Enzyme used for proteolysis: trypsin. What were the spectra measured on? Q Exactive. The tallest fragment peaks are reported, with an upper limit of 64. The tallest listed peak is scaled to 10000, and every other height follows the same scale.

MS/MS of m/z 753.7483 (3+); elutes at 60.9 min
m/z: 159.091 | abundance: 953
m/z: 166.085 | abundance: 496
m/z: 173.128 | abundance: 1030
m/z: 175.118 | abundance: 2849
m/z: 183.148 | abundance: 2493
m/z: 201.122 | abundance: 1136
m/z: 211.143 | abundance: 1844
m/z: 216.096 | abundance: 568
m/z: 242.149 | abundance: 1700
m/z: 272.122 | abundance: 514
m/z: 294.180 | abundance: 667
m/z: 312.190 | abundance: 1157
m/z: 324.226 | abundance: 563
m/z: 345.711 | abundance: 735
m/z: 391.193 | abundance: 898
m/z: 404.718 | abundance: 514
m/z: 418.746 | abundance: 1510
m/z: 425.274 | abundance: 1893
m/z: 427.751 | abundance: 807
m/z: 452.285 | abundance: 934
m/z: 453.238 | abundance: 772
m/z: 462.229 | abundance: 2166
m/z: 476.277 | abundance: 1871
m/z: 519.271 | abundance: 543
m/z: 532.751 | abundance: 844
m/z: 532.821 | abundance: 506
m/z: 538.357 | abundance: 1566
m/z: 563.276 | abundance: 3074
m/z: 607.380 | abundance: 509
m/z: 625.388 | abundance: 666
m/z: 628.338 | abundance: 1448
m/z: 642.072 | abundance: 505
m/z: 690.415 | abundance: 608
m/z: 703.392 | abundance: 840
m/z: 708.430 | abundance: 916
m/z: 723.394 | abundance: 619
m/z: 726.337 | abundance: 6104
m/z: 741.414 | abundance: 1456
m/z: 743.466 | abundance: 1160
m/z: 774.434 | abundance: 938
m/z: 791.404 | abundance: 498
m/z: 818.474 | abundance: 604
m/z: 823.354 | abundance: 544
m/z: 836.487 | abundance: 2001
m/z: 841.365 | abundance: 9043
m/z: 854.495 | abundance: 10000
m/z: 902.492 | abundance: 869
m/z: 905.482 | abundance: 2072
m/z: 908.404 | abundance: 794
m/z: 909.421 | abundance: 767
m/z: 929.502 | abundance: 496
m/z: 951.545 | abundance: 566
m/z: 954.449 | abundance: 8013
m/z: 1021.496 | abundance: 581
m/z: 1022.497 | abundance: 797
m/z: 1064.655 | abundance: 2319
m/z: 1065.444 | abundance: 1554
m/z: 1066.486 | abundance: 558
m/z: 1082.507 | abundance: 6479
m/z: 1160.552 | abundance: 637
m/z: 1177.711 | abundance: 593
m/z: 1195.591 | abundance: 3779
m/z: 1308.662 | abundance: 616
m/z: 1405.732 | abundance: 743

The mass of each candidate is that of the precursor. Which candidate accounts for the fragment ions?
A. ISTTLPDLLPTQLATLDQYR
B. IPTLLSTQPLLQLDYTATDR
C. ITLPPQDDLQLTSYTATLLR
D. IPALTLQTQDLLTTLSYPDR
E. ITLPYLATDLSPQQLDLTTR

IPTLLSTQPLLQLDYTATDR, listed as B. Matched ions (b and y): 2 for A, 19 for B, 2 for C, 2 for D and 2 for E.

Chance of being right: 98%
Explained peaks: internal LS-CO = 173.128; y1 = 175.118; a2 = 183.148; internal LS = 201.122; b2 = 211.143; internal LQ = 242.149; b3-H2O = 294.180; b3 = 312.190; internal PLL = 324.226; y3 = 391.193; b4 = 425.274; internal QPLL = 452.285; y4 = 462.229; y9-H2O²⁺ = 532.751; b5 = 538.357; y5 = 563.276; b6-H2O = 607.380; b6 = 625.388; b7-H2O = 708.430; y6 = 726.337; y7-H2O = 823.354; b8-H2O = 836.487; y7 = 841.365; b8 = 854.495; b9 = 951.545; y8 = 954.449; y9 = 1082.507; b11 = 1177.711; y10 = 1195.591; y11 = 1308.662; y12 = 1405.732